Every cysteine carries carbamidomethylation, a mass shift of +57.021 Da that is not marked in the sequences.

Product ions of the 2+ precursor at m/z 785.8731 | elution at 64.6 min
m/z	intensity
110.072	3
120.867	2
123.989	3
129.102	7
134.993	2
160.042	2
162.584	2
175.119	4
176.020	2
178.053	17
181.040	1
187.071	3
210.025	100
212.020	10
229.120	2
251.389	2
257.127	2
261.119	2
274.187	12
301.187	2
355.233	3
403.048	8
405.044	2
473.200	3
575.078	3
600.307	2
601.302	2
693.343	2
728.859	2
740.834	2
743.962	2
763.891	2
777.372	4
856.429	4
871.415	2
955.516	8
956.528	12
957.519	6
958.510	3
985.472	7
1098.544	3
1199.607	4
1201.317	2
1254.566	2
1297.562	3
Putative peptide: DAGQTIEDKAH[Oxidation]DVR
Estimated confidence: more likely than not, 70%
Observed mass: 1569.732 Da
Peak labels: 175.12 y1 +R, 274.19 y2 +V, 856.43 y7, 985.47 y8 +E, 1098.54 y9 +I, 1199.61 y10 +T, 600.31 y10(2+), 187.07 b2 +DA, 473.20 b5 +GQT, 1297.56 b12, 777.37 precursor-NH3(2+), 110.07 immonium H

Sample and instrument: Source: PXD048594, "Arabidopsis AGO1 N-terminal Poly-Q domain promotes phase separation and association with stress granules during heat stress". This sample is of Arabidopsis thaliana origin. The sample: material: seedlings, GFP immunoprecipitate. The protein sample was treated with trypsin for digestion. Data were collected on Q Exactive Plus.